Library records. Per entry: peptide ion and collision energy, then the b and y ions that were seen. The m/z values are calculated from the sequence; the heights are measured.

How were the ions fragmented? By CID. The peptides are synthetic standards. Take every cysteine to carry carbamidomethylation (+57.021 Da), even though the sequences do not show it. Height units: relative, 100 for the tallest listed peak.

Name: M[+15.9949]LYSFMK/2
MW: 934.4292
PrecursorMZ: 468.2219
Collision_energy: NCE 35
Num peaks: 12
147.113 5 y1
261.127 23 b2
278.153 8 y2
338.162 3 y5^2+
424.190 18 b3
425.222 11 y3
511.222 2 b4
512.254 31 y4
658.291 3 b5
675.317 100 y5
788.401 11 y6
789.331 12 b6

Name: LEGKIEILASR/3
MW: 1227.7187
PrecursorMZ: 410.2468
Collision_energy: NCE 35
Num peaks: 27
131.579 1 y2^2+
167.098 1 y3^2+
175.119 1 y1
223.640 4 y4^2+
243.134 14 b2
262.151 4 y2
271.171 1 b5^2+
280.182 1 y5^2+
300.155 1 b3
333.188 22 y3
335.692 1 b6^2+
392.234 6 b7^2+
401.245 2 y7^2+
428.250 1 b4
446.272 12 y4
448.776 5 b8^2+
465.293 1 y8^2+
493.803 100 y9^2+
541.334 2 b5
558.325 19 y10^2+
559.356 18 y5
670.377 4 b6
688.399 1 y6
783.461 8 b7
801.483 2 y7
896.545 1 b8
967.582 1 b9

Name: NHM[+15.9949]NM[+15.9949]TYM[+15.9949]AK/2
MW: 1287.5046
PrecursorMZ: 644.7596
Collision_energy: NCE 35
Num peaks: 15
218.150 15 y2
252.109 100 b2
365.185 34 y3
513.187 7 b4
519.209 23 y8^2+
528.249 11 y4
571.707 28 b9^2+
587.738 80 y9^2+
629.296 18 y5
761.271 4 b6
890.375 9 y7
924.334 12 b7
1037.410 69 y8
1071.369 8 b8
1142.406 14 b9

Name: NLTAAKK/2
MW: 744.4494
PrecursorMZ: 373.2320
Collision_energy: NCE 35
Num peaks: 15
147.113 5 y1
209.145 1 y4^2+
228.134 28 b2
259.668 1 y5^2+
275.208 2 y2
300.179 1 b6^2+
316.211 11 y6^2+
329.182 6 b3
346.245 8 y3
400.219 1 b4
417.282 15 y4
471.256 3 b5
518.330 100 y5
599.351 2 b6
631.414 3 y6

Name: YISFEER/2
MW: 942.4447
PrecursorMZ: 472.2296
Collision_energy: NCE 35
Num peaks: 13
175.119 1 y1
277.155 27 b2
304.162 2 y2
334.156 1 y5^2+
364.187 3 b3
390.698 1 y6^2+
433.204 2 y3
511.255 1 b4
580.273 5 y4
640.298 1 b5
667.305 100 y5
769.340 1 b6
780.389 1 y6

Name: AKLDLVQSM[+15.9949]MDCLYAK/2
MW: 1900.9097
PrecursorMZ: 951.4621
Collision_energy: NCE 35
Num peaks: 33
313.223 5 b3
381.213 14 y3
428.250 14 b4
494.297 7 y4
524.219 4 y8^2+
541.334 23 b5
567.288 7 b10^2+
567.735 7 y9^2+
631.764 3 y10^2+
640.403 52 b6
654.328 43 y5
681.299 3 y11^2+
737.841 7 y12^2+
761.359 3 b13^2+
768.461 34 b7
769.355 31 y6
795.354 16 y13^2+
855.493 95 b8
878.409 20 b15^2+
900.395 14 y7
1047.431 34 y8
1133.569 7 b10
1134.463 100 y9
1248.596 43 b11
1262.521 79 y10
1361.590 48 y11
1408.627 8 b12
1474.674 22 y12
1521.711 15 b13
1589.701 21 y13
1684.774 18 b14
1702.785 12 y14
1755.811 10 b15

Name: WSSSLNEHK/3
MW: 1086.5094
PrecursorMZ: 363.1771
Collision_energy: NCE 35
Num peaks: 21
142.589 4 y2^2+
147.113 3 y1
207.111 4 y3^2+
264.132 7 y4^2+
274.119 4 b2
284.172 3 y2
320.674 2 y5^2+
361.151 1 b3
364.190 4 y6^2+
407.706 29 y7^2+
413.214 11 y3
448.183 3 b4
451.222 100 y8^2+
471.209 24 b8^2+
527.257 18 y4
561.267 1 b5
640.341 1 y5
675.310 1 b6
727.373 2 y6
804.352 1 b7
814.405 1 y7

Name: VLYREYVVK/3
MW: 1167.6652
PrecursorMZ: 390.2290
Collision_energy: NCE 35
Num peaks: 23
147.113 1 y1
173.128 3 y3^2+
213.160 7 b2
246.181 1 y2
254.660 1 y4^2+
266.666 1 b4^2+
319.181 1 y5^2+
331.187 1 b5^2+
345.250 1 y3
376.223 1 b3
397.232 1 y6^2+
412.719 1 b6^2+
462.253 1 b7^2+
478.764 100 y7^2+
508.313 1 y4
511.787 1 b8^2+
532.324 1 b4
535.306 29 y8^2+
637.356 1 y5
661.367 1 b5
824.430 1 b6
923.499 1 b7
1022.567 1 b8

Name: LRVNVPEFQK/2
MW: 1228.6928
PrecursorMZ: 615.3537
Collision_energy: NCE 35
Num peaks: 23
270.192 4 b2
275.171 5 y2
340.216 1 b6^2+
369.261 2 b3
374.205 5 y6^2+
404.737 2 b7^2+
422.240 34 y3
431.227 1 y7^2+
478.272 6 b8^2+
483.304 9 b4
542.301 3 b9^2+
551.282 3 y4
558.812 2 y9^2+
582.372 100 b5
648.335 68 y5
679.425 4 b6
747.404 4 y6
808.468 83 b7
861.446 4 y7
955.536 46 b8
960.515 12 y8
1083.595 46 b9
1116.616 1 y9